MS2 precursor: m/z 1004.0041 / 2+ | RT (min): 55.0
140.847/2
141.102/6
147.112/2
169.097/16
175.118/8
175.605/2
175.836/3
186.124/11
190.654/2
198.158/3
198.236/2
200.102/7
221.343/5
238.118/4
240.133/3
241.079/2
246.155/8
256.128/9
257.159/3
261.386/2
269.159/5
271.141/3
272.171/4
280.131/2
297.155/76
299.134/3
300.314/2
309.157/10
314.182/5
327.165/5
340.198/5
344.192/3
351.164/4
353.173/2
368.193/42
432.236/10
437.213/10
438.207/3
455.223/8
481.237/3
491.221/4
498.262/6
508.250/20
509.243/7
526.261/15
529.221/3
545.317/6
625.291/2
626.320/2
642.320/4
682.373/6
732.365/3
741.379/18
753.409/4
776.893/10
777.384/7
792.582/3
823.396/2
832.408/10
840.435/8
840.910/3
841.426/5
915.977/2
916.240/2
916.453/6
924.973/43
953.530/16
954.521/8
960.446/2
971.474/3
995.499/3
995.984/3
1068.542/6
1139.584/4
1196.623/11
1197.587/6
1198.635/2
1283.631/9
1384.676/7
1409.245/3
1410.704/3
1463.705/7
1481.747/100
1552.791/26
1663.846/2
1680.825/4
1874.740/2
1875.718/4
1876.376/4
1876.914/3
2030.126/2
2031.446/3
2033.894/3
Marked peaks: 141.102 -> int. AP-CO, 169.097 -> int. AP, 175.118 -> y1, 200.102 -> int. AQ, 238.118 -> b3-H2O, 240.133 -> int. APA, 246.155 -> y2, 256.128 -> b3, 271.141 -> int. AQA, 297.155 -> int. PAQ, 309.157 -> b4-H2O, 327.165 -> b4, 368.193 -> int. APAQ, 432.236 -> y3, 437.213 -> b5-H2O, 455.223 -> b5, 498.262 -> a6, 508.250 -> b6-H2O, 509.243 -> b6-NH3, 526.261 -> b6, 529.221 -> int. PTSGAD, 545.317 -> y4, 642.320 -> y12^2, 682.373 -> y5, 732.365 -> y14-H2O^2, 741.379 -> y14^2, 753.409 -> y6, 776.893 -> y15^2, 832.408 -> y16-NH3^2, 840.435 -> y7, 840.910 -> y16^2, 915.977 -> y18-H2O^2, 916.453 -> y18-NH3^2, 924.973 -> y18^2, 953.530 -> y8, 995.499 -> prec-NH3^2, 1068.542 -> y9, 1139.584 -> y10, 1196.623 -> y11, 1283.631 -> y12, 1384.676 -> y13, 1481.747 -> y14, 1552.791 -> y15, 1663.846 -> y16-NH3, 1680.825 -> y16
Best match: SAPAQAPTSGADLSAHLWAR
Probability correct: 0.99
Competing matches: -
Explained intensity: 78%; Cleavages seen: 18 of 19; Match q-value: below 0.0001; Residues whose order the peaks leave open: S1-A2

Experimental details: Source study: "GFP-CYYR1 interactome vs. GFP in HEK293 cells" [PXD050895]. The sample material stems from Homo sapiens. The sample: strain: HEK293; material: cell lysate; extract: GFP-Trap affinity pull-down. Proteins were proteolysed with trypsin. Acquired on Q Exactive HF-X with HCD.